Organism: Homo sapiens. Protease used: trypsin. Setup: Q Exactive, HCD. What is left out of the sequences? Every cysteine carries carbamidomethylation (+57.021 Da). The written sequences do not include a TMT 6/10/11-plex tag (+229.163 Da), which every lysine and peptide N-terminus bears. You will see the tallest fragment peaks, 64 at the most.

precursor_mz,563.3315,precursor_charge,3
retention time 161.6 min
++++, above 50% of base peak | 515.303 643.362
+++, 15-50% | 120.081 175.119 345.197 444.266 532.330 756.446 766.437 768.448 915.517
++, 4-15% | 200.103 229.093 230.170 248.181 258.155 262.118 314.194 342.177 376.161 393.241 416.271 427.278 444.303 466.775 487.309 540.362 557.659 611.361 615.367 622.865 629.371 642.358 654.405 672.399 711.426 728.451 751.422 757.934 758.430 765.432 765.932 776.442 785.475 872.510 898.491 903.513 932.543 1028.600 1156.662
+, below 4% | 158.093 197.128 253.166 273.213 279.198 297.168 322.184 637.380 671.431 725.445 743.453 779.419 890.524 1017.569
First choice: DVAQIFNNILRR (prob. 99%)
Modifications: only the fixed ones
Intensity explained: 78%
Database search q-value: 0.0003
From protein: Calcium-binding protein 39 (CAB39, Q9Y376)
Position in protein: 97-108
Order not fixed by the main ion series: L10-R11
Peak annotations:
y1+ 175.119
y3+ 444.303
y4++ 279.198
y5+ 671.431
y6+ 785.475
y6++ 393.241
y7+ 932.543
y7++ 466.775
y10++ 622.865
y11++ 672.399
b1+ 345.197
b2+ 444.266
b3+ 515.303
b4+ 643.362
b5+ 756.446
b6+ 903.513
y1-NH3+ 158.093
y2-NH3+ 314.194
y3-NH3+ 427.278
y4-NH3+ 540.362
y5-NH3+ 654.405
y6-NH3+ 768.448
y7-NH3+ 915.517
y8-NH3+ 1028.600
y9-NH3+ 1156.662
a2+ 416.271
a3+ 487.309
a4+ 615.367
a5+ 728.451
precursor-NH3+++ 557.659
int. AQ 200.103
int. NN 229.093
int. FN 262.118
int. NNI 342.177
int. FNN 376.161
imm(F) 120.081
intact tag 230.170